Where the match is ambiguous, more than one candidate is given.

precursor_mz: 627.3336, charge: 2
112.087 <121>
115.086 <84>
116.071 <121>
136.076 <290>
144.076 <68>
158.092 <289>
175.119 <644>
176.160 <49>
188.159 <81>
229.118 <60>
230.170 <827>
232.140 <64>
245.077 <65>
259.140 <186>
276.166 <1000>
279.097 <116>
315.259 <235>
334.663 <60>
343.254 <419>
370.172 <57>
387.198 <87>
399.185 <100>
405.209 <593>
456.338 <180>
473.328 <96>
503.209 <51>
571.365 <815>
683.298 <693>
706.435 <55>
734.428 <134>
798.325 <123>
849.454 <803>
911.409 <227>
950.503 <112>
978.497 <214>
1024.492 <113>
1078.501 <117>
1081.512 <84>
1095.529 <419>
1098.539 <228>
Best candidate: [+229.1629]-LLDYDETR (confidence 99%)
Modifications: a TMT 6/10/11-plex tag on the N-terminus
Molecular formula: C52[13C]4H89N12[15N]O19
Theoretical neutral mass: 1252.6502 Da
Error: +1.9 ppm
Share of listed intensity explained: 83%
Backbone bonds with an ion: 7 of 7
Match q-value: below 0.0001
Precursor neutral mass: 1252.653 Da
Explained peaks: immonium R-17 112.087, immonium Y 136.076, y(1)-17 158.092, y(1) 175.119, internal LD 229.118, cleaved tag 230.170, internal DE 245.077, y(2)-17 259.140, y(2) 276.166, internal DY 279.097, a(1) 315.259, b(1) 343.254, y(3)-18 387.198, y(3) 405.209, b(2) 456.338, y(4)-17 503.209, b(3) 571.365, y(5) 683.298, a(4) 706.435, b(4) 734.428, y(6) 798.325, b(5) 849.454, y(7) 911.409, a(6) 950.503, b(6) 978.497

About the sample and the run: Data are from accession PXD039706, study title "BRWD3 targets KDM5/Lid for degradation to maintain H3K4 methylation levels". Sample from Drosophila melanogaster. Experimental condition: material: embryos; time: 18-24 h after egg laying; extract: anti-HA immunoprecipitation; mixed conditions: BRWD3-HA IP and Oregon-R control IP, 3 replicates each. Peptides were generated by digestion with trypsin. The fragmentation method was HCD, and the measurements were made on Orbitrap Fusion.